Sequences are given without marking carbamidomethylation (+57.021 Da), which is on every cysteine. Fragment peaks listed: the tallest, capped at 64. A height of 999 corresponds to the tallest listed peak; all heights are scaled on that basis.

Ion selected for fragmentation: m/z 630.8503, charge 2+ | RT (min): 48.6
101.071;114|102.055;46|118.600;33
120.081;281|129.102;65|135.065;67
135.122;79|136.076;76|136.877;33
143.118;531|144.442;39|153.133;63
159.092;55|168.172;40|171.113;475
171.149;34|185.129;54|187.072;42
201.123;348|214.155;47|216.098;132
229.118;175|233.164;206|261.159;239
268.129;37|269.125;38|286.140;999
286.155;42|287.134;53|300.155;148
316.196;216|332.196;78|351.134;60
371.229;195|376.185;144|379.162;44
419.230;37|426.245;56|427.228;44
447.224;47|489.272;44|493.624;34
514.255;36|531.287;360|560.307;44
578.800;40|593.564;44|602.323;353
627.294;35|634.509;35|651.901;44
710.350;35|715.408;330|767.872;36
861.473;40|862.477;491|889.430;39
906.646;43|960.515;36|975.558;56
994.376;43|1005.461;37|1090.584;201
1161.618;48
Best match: VADIFLASQYK[Label:13C(6)] - 0.99
Elemental formula: C53[13C]6H91N13O17
Mass error: +0.3 ppm
Matched intensity: 83%
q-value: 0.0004
From protein: Phospholipase B-like 1 (Plbd1, Q8VCI0)
Position in protein: 495-505
Observed mass: 1259.686 Da
Order not fixed by the main ion series: S8-Q9
Peak annotations:
mz,ion
286.140,b_3
143.118,a_2
862.477,y_7
171.113,b_2
531.287,y_4
602.323,y_5
201.123,DI-28 internal
715.408,y_6
120.081,imm. F
261.159,IF internal
316.196,y_2
233.164,IF-28 internal
1090.584,y_9
229.118,DI internal
300.155,ADI internal
376.185,DIF internal
216.098,SQ internal
101.071,imm. Q
135.122,y_1-18
332.196,FLA internal
136.076,imm. Y
153.133,y_1
975.558,y_8
426.245,y_3-18
185.129,LA internal
287.134,ASQ internal
1161.618,y_10
447.224,ADIF internal
379.162,SQY internal
489.272,DIFL internal
427.228,y_3-17
187.072,AD internal
269.125,ASQ-18 internal
268.129,b_3-18
419.230,FLAS internal

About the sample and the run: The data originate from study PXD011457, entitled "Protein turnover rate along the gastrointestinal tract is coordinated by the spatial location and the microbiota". The sample was taken from Mus musculus. Recorded for this sample: treatment: germ-free. Digestion protease: trypsin. For these spectra the fragmentation method was HCD.